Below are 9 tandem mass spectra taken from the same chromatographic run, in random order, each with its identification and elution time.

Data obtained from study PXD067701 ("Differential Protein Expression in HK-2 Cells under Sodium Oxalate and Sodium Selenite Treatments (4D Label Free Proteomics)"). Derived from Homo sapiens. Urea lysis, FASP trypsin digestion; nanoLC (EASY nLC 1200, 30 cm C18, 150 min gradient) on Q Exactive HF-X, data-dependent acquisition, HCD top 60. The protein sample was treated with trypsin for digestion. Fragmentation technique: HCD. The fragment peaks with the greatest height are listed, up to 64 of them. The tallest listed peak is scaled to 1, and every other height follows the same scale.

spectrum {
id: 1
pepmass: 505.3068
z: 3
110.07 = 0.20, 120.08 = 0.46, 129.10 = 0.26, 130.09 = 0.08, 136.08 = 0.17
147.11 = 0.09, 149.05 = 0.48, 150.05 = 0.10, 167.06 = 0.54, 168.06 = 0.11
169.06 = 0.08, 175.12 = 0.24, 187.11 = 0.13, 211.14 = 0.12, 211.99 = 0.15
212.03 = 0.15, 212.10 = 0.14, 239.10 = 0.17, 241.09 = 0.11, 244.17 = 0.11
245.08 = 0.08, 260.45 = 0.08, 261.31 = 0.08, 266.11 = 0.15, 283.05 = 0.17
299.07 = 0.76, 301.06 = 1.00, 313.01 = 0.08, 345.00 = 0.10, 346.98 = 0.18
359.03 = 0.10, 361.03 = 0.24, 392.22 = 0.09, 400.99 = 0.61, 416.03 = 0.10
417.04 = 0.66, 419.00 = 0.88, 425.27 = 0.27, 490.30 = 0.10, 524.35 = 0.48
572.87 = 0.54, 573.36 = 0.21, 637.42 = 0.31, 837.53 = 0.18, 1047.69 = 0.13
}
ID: NPASPPLSLLVLHR, probability 0.99
Annotated peaks: 572.87 is y10++; 524.35 is y9++; 637.42 is y5; 425.27 is y3; 175.12 is y1; 110.07 is imm H; 837.53 is y7; 266.11 is b3-NH3; 212.10 is b2; 1047.69 is y9
Elution time: 85.1 minutes

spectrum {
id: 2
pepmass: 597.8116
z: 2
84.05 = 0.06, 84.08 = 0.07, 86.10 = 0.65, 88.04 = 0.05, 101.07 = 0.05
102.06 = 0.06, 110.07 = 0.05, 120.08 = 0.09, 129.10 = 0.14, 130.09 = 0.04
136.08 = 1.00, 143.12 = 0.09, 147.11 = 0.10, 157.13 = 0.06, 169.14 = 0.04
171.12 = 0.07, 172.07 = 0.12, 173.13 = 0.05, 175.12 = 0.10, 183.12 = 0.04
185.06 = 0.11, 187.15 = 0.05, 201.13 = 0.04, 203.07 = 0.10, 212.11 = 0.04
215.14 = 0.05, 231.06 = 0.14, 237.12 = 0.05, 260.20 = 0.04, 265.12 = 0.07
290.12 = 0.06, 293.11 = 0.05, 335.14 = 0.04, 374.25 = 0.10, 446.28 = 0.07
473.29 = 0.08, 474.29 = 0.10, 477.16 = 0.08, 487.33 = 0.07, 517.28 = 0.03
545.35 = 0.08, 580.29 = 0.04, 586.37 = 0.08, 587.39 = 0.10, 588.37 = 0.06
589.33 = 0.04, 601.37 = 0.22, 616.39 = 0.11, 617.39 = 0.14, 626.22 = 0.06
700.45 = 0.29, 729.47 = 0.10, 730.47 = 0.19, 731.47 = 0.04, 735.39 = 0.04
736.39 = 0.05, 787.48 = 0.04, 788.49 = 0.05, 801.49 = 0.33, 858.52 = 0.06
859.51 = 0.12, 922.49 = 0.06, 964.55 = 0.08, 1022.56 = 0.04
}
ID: DDYTVNLGGLK, probability 0.99
Annotated peaks: 136.08 is imm Y; 86.10 is imm L/I; 801.49 is y8; 700.45 is y7; 601.37 is y6; 129.10 is y1-H2O; 231.06 is b2; 203.07 is a2; 374.25 is y4; 147.11 is y1; 143.12 is int. LG-CO; 964.55 is y9; 265.12 is int. YT; 487.33 is y5; 84.08 is imm K-NH3; 171.12 is int. LG; 88.04 is a1; 237.12 is int. YT-CO; 260.20 is y2; 201.13 is int. TV; 183.12 is int. TV-H2O; 130.09 is y1-NH3
Elution time: 46.5 minutes

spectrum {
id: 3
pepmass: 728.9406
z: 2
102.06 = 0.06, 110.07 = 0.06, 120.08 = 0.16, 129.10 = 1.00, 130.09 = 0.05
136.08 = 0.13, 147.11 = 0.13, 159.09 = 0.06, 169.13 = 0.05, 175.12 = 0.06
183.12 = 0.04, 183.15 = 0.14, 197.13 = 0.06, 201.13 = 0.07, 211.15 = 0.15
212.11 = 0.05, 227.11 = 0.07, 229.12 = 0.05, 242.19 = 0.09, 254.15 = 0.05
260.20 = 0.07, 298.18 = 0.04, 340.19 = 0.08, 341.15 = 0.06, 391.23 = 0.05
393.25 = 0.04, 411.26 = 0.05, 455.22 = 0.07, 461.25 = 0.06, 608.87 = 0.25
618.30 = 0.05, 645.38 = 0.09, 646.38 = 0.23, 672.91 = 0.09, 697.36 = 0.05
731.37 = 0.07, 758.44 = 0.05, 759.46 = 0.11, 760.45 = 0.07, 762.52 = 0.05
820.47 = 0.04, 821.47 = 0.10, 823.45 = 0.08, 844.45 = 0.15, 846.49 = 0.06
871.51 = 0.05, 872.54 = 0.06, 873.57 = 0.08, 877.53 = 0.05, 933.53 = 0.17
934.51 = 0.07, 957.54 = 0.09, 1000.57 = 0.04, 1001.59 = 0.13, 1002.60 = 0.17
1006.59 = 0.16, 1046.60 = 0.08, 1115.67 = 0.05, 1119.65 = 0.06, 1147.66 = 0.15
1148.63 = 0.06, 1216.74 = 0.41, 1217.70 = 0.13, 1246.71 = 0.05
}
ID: LPVTLSSIPVFQR, probability 0.99
Annotated peaks: 646.38 is y5; 933.53 is y8; 120.08 is imm F; 1147.66 is y10; 211.15 is b2; 183.15 is a2; 759.46 is y6; 1046.60 is y9; 175.12 is y1; 846.49 is y7; 411.26 is b4; 1246.71 is y11; 393.25 is b4-H2O; 298.18 is int. PVT
Elution time: 111.5 minutes

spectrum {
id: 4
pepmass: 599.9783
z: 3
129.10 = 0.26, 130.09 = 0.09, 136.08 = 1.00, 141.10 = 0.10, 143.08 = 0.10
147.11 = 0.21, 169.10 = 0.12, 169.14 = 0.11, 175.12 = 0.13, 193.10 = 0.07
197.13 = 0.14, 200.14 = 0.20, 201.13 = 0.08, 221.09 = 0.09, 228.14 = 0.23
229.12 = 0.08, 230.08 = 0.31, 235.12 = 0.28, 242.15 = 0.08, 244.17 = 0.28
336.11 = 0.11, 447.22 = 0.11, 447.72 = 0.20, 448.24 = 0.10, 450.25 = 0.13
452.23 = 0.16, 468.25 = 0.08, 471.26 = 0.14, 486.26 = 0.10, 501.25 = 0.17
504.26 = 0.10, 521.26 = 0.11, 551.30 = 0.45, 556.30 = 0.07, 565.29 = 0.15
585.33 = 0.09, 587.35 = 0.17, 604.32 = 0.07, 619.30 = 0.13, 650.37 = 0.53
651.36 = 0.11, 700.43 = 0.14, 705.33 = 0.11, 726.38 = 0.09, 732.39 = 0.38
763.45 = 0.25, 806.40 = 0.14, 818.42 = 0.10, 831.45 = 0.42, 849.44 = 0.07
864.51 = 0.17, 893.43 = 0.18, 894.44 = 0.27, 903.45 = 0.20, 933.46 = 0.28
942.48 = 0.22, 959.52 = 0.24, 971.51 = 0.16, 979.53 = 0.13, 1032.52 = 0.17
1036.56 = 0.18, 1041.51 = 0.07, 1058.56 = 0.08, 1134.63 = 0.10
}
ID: VPTSTVFYPSDGVATEK, probability 0.99
Annotated peaks: 136.08 is imm Y; 732.39 is b7; 129.10 is y1-H2O; 228.14 is int. GVA; 147.11 is y1; 903.45 is y9; 452.23 is y9++; 197.13 is b2; 806.40 is y8; 169.14 is a2; 486.26 is b5; 448.24 is y4; 585.33 is b6; 130.09 is y1-NH3; 468.25 is b5-H2O; 604.32 is y6
Elution time: 43.8 minutes

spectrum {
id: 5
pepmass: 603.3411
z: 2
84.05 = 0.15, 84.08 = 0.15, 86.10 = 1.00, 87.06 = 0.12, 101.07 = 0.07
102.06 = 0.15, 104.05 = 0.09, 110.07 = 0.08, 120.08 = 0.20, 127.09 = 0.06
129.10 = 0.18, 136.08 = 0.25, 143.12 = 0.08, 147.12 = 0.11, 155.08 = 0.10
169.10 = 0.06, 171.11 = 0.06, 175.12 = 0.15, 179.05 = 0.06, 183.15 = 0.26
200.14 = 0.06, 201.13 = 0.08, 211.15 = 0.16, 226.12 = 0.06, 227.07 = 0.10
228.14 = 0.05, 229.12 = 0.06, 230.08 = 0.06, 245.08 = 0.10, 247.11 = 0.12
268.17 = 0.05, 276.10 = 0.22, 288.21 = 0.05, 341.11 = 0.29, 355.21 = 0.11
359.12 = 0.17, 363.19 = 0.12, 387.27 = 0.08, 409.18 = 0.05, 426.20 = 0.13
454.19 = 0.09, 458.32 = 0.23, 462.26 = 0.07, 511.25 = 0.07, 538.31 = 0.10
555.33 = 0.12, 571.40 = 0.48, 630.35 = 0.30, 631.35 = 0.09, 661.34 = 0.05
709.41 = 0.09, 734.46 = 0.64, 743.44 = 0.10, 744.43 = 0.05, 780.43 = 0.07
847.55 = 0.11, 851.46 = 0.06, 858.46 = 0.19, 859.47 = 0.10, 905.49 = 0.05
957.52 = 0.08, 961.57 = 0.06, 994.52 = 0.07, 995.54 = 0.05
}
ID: EDNLYLAVLR, probability 0.99
Annotated peaks: 86.10 is imm L/I; 734.46 is y6; 571.40 is y5; 341.11 is b3-H2O; 136.08 is imm Y; 458.32 is y4; 359.12 is b3; 175.12 is y1; 102.06 is a1; 84.05 is imm E-H2O; 87.06 is imm N; 847.55 is y7; 245.08 is b2; 227.07 is b2-H2O; 143.12 is int. AV-CO; 387.27 is y3; 171.11 is int. AV; 230.08 is int. DN; 200.14 is int. NL-CO; 288.21 is y2; 228.14 is int. NL
Elution time: 79.5 minutes

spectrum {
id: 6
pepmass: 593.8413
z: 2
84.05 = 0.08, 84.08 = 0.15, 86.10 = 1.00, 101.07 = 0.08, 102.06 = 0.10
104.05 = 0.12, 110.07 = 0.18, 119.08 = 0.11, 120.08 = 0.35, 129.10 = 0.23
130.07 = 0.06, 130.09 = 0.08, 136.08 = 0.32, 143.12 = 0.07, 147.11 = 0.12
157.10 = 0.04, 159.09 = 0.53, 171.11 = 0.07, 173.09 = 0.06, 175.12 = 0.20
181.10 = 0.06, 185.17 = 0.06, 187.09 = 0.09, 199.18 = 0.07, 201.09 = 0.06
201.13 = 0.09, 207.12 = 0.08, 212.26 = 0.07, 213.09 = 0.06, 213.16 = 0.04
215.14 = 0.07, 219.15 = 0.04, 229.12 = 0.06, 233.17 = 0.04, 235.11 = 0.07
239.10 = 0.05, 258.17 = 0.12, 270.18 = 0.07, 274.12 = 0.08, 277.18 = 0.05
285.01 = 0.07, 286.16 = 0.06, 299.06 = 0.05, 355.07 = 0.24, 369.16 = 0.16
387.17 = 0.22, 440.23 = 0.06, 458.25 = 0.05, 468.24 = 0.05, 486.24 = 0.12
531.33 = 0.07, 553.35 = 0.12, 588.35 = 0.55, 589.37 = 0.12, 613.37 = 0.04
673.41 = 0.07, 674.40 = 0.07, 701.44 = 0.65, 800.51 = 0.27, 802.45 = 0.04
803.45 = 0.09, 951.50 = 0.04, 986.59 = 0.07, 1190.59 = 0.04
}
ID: EAWVIGSVVAR, probability 0.99
Annotated peaks: 86.10 is imm L/I; 701.44 is y7; 588.35 is y6; 159.09 is imm W; 800.51 is y8; 387.17 is b3; 175.12 is y1; 369.16 is b3-H2O; 486.24 is b4; 102.06 is a1; 84.05 is imm E-H2O; 270.18 is int. VIG; 986.59 is y9; 143.12 is int. IG-CO; 171.11 is int. IG; 531.33 is y5; 286.16 is int. WV; 201.09 is b2; 173.09 is a2; 468.24 is b4-H2O
Elution time: 67.9 minutes

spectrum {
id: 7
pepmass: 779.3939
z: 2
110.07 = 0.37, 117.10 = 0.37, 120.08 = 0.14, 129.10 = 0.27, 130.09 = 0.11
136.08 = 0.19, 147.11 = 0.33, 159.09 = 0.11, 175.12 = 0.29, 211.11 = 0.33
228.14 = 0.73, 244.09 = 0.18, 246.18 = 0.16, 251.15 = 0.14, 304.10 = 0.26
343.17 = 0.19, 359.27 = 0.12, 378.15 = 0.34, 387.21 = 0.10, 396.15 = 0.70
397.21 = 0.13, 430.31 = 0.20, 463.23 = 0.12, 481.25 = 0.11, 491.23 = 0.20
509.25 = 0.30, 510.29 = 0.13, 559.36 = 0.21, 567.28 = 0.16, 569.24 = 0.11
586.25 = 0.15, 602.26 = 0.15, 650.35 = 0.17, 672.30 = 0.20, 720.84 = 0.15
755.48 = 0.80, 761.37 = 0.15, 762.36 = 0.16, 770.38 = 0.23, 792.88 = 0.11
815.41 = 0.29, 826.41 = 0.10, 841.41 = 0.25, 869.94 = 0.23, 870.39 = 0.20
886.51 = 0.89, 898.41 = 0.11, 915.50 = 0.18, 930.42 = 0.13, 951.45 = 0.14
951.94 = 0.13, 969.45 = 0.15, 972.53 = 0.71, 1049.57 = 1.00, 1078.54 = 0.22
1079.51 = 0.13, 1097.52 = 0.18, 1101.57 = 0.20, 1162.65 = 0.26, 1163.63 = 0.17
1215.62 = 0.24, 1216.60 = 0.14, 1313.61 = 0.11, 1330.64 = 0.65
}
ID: VQDNEGC[+57.0215]PVEALVK, probability 0.99
Annotated peaks: 755.48 is y7; 228.14 is b2; 972.53 is y9; 1330.64 is y12; 147.11 is y1; 211.11 is b2-NH3; 129.10 is y1-H2O; 1215.62 is y11; 770.38 is precursor-H2O++; 559.36 is y5; 430.31 is y4; 1101.57 is y10; 343.17 is b3; 915.50 is y8; 246.18 is y2; 586.25 is b5; 720.84 is y13-H2O++; 359.27 is y3; 1313.61 is y12-NH3; 130.09 is y1-NH3
Elution time: 36.2 minutes

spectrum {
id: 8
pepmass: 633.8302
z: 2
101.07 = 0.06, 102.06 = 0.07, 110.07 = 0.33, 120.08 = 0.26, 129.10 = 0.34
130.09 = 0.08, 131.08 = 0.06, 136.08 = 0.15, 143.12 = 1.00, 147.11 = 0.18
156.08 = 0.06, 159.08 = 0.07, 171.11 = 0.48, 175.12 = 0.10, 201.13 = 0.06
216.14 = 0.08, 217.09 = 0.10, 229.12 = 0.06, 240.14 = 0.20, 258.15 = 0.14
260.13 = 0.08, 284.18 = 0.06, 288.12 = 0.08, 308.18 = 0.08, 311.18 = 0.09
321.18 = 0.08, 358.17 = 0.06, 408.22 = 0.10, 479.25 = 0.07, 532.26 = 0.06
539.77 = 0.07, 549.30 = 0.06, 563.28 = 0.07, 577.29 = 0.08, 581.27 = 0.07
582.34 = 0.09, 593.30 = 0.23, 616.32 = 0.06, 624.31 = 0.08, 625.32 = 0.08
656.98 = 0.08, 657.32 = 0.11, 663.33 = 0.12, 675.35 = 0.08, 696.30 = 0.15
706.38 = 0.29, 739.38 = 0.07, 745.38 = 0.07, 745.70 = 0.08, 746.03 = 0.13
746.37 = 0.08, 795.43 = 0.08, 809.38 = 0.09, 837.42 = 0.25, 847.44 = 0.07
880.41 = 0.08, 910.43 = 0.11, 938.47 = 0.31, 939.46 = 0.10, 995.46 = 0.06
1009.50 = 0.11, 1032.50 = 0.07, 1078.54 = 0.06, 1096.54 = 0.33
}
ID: GISATMLNASSSK, probability 0.99
Annotated peaks: 143.12 is a2; 171.11 is b2; 129.10 is y1-H2O; 1096.54 is y11; 938.47 is y9; 706.38 is y7; 837.42 is y8; 593.30 is y6; 240.14 is b3-H2O; 147.11 is y1; 258.15 is b3; 311.18 is b4-H2O; 130.09 is y1-NH3; 625.32 is precursor-NH3++; 321.18 is y3; 216.14 is y2-H2O; 260.13 is int. SAT; 479.25 is y5; 159.08 is int. SA; 539.77 is y11-H2O++; 131.08 is int. SA-CO; 201.13 is int. IS
Elution time: 25.0 minutes

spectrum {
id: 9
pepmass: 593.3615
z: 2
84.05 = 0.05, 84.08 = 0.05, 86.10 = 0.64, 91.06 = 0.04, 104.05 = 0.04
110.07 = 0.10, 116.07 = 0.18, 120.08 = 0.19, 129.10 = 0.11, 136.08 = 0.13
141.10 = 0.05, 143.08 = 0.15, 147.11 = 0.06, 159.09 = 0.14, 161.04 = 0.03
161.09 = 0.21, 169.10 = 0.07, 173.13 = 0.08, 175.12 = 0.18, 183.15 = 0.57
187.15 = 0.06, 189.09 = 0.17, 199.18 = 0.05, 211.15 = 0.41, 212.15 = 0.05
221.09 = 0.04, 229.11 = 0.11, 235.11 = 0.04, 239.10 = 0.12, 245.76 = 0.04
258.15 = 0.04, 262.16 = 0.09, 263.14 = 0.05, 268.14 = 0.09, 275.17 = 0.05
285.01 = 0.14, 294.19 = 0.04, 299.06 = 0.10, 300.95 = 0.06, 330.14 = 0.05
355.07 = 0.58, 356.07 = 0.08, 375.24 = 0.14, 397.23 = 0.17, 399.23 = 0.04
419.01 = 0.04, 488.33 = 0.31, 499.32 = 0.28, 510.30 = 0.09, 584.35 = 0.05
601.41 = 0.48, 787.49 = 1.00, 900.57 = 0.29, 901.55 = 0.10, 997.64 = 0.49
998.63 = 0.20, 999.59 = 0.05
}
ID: STPLWLLLSR, probability 0.99
Annotated peaks: 787.49 is y6; 86.10 is imm L/I; 183.15 is int. PL-CO; 997.64 is y8; 601.41 is y5; 211.15 is int. PL; 488.33 is y4; 900.57 is y7; 499.32 is y8++; 161.09 is a2; 175.12 is y1; 189.09 is b2; 159.09 is imm W; 375.24 is y3; 268.14 is b3-H2O; 262.16 is y2; 584.35 is precursor-H2O++; 258.15 is a3; 399.23 is b4
Elution time: 123.6 minutes